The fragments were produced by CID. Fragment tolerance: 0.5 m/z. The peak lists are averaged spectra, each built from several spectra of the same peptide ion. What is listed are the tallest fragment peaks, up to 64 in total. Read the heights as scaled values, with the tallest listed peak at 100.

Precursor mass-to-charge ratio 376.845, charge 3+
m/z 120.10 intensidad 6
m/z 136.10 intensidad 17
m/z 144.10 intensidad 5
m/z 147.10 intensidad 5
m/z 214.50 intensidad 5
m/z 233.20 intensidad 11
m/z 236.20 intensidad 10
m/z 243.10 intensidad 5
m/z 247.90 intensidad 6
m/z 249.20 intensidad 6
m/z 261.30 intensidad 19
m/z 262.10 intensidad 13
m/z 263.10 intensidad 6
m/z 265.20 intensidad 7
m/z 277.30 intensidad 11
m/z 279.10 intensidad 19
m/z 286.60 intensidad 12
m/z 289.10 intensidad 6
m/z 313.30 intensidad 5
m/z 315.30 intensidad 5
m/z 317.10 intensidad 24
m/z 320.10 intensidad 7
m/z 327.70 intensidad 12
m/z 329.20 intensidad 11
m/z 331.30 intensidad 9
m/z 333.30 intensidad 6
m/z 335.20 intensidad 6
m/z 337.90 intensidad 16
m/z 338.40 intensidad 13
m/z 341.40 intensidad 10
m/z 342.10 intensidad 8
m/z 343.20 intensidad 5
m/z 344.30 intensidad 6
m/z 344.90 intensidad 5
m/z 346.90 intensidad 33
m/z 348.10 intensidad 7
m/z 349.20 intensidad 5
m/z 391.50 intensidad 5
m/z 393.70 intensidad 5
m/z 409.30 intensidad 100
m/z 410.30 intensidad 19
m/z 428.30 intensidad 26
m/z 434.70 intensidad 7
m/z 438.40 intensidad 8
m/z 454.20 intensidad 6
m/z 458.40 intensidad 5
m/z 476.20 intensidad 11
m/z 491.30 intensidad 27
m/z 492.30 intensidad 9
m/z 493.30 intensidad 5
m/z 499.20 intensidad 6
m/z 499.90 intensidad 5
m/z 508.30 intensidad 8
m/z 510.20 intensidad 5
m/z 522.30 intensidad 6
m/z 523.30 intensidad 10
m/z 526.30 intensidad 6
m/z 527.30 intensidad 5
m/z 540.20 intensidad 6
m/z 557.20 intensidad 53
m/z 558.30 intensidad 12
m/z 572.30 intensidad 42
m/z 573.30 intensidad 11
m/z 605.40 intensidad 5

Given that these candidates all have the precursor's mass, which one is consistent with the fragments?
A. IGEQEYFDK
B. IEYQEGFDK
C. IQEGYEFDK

Option A, IGEQEYFDK. Matching b and y ions: 8 for A, 6 for B and 5 for C.

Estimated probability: 0.99
Explained peaks: y_1 (147.10); y_3 (409.30); y_4 (572.30); y_4++ (286.60); b_4 (428.30); b_5 (557.20); b_5++ (279.10); immonium F (120.10); immonium Y (136.10); y_3 13C (410.30); b_5 13C (558.30); y_4 13C (573.30)